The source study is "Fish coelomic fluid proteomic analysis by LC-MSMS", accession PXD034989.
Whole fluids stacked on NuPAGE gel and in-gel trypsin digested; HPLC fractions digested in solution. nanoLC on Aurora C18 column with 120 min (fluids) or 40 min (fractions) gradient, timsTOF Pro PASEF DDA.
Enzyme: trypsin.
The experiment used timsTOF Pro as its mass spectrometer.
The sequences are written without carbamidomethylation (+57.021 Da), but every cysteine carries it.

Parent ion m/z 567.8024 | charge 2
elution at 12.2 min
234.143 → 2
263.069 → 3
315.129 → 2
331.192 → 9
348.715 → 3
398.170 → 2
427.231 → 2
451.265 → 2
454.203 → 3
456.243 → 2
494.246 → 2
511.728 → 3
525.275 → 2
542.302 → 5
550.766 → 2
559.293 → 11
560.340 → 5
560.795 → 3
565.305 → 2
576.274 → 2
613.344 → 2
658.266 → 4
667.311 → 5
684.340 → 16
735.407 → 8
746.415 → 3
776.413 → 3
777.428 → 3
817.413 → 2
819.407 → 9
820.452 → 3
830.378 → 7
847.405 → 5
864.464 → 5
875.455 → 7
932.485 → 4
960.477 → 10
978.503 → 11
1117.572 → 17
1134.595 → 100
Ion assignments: {"y3 +YIR": 451.27, "y4 +N": 565.31, "y6 +AV": 735.41, "y7 +E": 864.46, "y8 +N": 978.50, "b6": 684.34, "b7 +Y": 847.41, "b8 +I": 960.48, "b4-NH3": 454.20, "b6-NH3": 667.31, "b7-NH3": 830.38, "a7": 819.41, "precursor-NH3 2+": 559.29, "precursor": 1134.60, "internal-NEA": 315.13}
Plausible peptides: {"RNEAVNYIR": "99%"}
Modified residues: none
Elemental formula: C48H79N17O15
Explained intensity: 67%
Cleavages seen: 7 of 8
Protein match: Complement C3-like isoform X1 (LOC113049778, A0A6P6KAT0)
Precursor neutral mass: 1133.590 Da